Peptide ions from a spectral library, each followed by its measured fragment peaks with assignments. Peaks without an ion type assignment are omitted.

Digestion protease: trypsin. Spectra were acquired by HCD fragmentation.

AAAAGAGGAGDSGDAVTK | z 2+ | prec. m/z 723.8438
- 143.081|22 b2
- 214.119|55 b3
- 248.161|22 y2
- 342.180|23 b5
- 677.348|32 y7
- 714.846|22 precursor-H2O 2+
- 849.393|46 y9
- 920.434|22 y10
- 977.457|36 y11
- 1034.475|100 y12
- 1162.536|70 y14
Certainty: 0.99

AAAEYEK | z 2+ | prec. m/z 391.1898
- 84.080|38 imm K-NH3
- 102.054|18 imm E
- 115.085|83 a2
- 129.101|88 y1-H2O
- 130.085|49 y1-NH3
- 136.075|23 imm Y
- 143.080|67 b2
- 147.112|100 y1
- 258.144|40 y2-H2O
- 276.160|71 y2
- 439.219|41 y3
- 568.265|13 y4
- 639.299|67 y5
- 710.332|15 y6
Certainty: 0.99

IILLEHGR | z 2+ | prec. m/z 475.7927
- 86.095|74 imm L/I
- 110.071|18 imm H
- 175.120|16 y1
- 199.179|73 a2
- 227.175|52 b2
- 362.707|27 y6 2+
- 369.198|23 y3
- 419.243|14 y7 2+
- 498.237|32 y4
- 611.324|47 y5
- 724.410|100 y6
Certainty: 0.99

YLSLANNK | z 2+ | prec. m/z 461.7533
- 84.080|3 imm K-NH3
- 86.096|16 imm L/I
- 129.101|15 y1-H2O
- 130.085|3 y1-NH3
- 136.075|100 imm Y
- 147.112|9 y1
- 173.128|5 int. LS-CO
- 186.088|2 int. AN
- 201.122|8 int. LS
- 249.159|99 a2
- 261.155|13 y2
- 272.159|4 int. SLA
- 277.154|17 b2
- 300.128|2 int. ANN
- 358.173|6 y3-NH3
- 364.188|3 b3
- 375.197|15 y3
- 386.202|2 int. SLAN
- 429.210|5 y4-NH3
- 446.234|25 y4
- 559.316|10 y5
- 628.332|4 y6-H2O
- 629.324|8 y6-NH3
- 646.348|88 y6
- 759.428|15 y7
Certainty: 0.99